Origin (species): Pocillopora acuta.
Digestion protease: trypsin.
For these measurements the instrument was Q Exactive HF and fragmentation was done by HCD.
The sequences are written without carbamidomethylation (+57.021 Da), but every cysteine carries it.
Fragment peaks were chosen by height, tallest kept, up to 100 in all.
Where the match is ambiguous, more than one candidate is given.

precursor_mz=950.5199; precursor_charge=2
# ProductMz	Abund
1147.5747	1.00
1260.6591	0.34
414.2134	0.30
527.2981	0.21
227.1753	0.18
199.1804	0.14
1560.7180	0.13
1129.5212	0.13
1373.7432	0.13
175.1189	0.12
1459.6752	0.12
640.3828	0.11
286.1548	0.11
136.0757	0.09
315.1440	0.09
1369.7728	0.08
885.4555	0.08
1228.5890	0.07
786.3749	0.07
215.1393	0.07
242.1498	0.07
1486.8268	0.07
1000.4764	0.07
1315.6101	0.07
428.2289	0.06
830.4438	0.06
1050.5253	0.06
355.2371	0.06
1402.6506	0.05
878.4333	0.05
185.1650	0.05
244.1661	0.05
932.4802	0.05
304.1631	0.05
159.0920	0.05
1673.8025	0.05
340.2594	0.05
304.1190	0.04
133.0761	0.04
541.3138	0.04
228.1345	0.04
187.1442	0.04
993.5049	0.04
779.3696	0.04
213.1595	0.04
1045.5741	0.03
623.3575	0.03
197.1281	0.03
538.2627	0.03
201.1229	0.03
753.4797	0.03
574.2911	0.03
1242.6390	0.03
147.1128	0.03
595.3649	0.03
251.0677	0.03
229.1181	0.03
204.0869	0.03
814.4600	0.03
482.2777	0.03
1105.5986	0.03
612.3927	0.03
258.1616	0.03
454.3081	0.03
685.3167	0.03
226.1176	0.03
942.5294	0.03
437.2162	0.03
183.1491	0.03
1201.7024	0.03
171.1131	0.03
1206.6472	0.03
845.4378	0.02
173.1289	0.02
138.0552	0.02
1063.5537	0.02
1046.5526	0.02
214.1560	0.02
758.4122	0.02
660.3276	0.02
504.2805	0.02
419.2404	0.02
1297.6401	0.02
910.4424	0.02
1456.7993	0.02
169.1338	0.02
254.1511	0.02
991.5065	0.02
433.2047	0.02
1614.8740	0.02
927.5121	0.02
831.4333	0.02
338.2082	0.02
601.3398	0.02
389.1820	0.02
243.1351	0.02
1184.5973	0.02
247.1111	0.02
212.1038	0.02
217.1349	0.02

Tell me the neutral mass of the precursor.
It comes to 1899.025 Da, via (m/z − 1.00728) × 2.

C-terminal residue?
It is arginine (R).

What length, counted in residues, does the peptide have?
The peptide is 17 residues long.

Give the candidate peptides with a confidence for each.
1. VWQLILPGYGLGAVEER (prob. 99%)

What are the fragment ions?
175.12  y1
304.16  y2
433.20  y3
660.33  y6
830.44  y8
993.50  y9
1050.53  y10
1147.57  y11
574.29  y11++
1260.66  y12
1373.74  y13
1486.83  y14
1614.87  y15
286.15  b2
414.21  b3
527.30  b4
640.38  b5
1242.64  y12-H2O
623.36  b5-NH3
258.16  a2
171.11  internal-GL
199.18  internal-LI-CO
201.12  internal-VE-CO
214.16  internal-QL-CO
227.18  internal-LI
228.13  internal-GLG
229.12  internal-VE
242.15  internal-QL
315.14  internal-WQ
340.26  internal-LIL
355.24  internal-QLI
428.23  internal-WQL
541.31  internal-WQLI
136.08  imm. Y
159.09  imm. W

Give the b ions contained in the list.
b2, b3, b4 and b5.